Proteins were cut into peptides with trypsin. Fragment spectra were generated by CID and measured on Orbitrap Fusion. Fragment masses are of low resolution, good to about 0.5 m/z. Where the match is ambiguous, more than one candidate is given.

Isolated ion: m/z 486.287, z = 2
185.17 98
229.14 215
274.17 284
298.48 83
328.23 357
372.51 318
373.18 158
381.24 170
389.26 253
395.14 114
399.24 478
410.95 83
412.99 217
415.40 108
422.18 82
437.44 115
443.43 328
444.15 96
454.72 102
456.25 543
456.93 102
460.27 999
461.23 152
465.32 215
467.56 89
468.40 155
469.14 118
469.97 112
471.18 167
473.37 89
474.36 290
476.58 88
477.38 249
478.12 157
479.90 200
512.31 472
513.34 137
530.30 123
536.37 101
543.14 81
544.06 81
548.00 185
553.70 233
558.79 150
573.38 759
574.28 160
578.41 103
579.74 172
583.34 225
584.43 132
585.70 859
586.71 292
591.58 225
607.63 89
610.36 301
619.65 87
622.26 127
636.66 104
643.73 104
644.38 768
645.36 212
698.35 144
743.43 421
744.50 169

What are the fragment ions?
460.27	y4
644.38	y6
573.38	y5
399.24	b4
512.31	b5
743.43	y7
328.23	b3
372.51	y7++
274.17	y2
389.26	y3
477.38	parent-H2O++
583.34	b6
229.14	b2
645.36	y6 isotope
381.24	b4-H2O
744.50	y7 isotope
574.28	y5 isotope
461.23	y4 isotope
698.35	b7
513.34	b5 isotope

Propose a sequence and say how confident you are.
* LDVAIADVR (prob. 99%)

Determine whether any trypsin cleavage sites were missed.
No.